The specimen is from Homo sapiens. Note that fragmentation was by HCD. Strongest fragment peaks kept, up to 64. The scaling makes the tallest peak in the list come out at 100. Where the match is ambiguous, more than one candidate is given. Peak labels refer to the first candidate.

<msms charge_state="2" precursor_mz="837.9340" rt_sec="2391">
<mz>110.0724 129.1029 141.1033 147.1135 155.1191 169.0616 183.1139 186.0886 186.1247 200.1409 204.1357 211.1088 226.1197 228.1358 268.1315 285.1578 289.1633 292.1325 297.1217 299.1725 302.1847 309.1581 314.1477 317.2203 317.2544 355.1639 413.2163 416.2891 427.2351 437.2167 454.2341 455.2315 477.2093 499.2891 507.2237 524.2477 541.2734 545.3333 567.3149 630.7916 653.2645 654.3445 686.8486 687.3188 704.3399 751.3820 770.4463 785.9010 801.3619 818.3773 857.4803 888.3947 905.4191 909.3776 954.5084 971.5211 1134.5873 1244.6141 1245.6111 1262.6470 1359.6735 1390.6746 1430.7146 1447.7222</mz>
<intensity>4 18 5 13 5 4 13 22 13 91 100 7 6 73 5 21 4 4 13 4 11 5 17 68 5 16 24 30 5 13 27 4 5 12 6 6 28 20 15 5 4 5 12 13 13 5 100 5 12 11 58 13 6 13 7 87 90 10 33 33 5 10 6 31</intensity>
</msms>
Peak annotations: 147.1135 is y1 | 204.1357 is y2 | 317.2203 is y3 | 416.2891 is y4 | 545.3333 is y5 | 770.4463 is y7 | 857.4803 is y8 | 971.5211 is y9 | 1134.5873 is y10 | 1262.6470 is y11 | 1447.7222 is y13 | 228.1358 is b2 | 285.1578 is b3 | 413.2163 is b4 | 541.2734 is b5 | 704.3399 is b6 | 818.3773 is b7 | 905.4191 is b8 | 129.1029 is y1-H2O | 186.1247 is y2-H2O | 1245.6111 is y11-NH3 | 686.8486 is y12-H2O^2 | 211.1088 is b2-NH3 | 268.1315 is b3-NH3 | 524.2477 is b5-NH3 | 687.3188 is b6-NH3 | 801.3619 is b7-NH3 | 888.3947 is b8-NH3 | 200.1409 is a2 | 186.0886 is int. GQ | 226.1197 is int. PQ | 292.1325 is int. QY | 299.1725 is int. LGQ | 314.1477 is int. GQQ | 355.1639 is int. PQE | 427.2351 is int. LGQQ | 454.2341 is int. PQEV | 477.2093 is int. GQQY | 567.3149 is int. PQEVI
Ranked matches:
- NLGQQYNSPQEVIGK	firm
Molecular formula: C72H115N21O25; Calculated monoisotopic mass: 1673.8373 Da; Precursor mass error: +9.6 ppm; Explained intensity: 86%; Cleavages seen: 12 of 14; Protein: Uridine 5'-monophosphate synthase (UMPS, P11172); Residues: 427-441; Protein's organism: Homo sapiens; Observed mass: 1673.853 Da